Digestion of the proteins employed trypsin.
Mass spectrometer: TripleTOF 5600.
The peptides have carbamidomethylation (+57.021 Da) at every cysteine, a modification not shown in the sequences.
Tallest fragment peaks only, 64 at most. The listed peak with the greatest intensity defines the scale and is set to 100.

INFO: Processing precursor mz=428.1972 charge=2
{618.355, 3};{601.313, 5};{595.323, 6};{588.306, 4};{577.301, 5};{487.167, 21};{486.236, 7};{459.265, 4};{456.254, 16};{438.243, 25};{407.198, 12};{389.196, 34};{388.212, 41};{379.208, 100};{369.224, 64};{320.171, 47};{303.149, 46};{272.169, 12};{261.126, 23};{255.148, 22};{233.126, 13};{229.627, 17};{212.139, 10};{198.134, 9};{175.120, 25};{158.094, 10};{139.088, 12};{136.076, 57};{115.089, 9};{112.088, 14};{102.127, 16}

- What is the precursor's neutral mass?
  (m/z − 1.00728) × 2 = 854.380 Da.

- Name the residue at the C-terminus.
  Arginine, i.e. R.

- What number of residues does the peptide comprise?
  7 residues in total.

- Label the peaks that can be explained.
  112.088 = Imm-R-17; 158.094 = y1-17; 175.120 = y1; 255.148 = y2-17; 272.169 = y2; 369.224 = y3; 379.208 = parent-98^2; 389.196 = b4-98; 487.167 = b4

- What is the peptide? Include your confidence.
  1. T(+79.97)PHAPPR | 0.90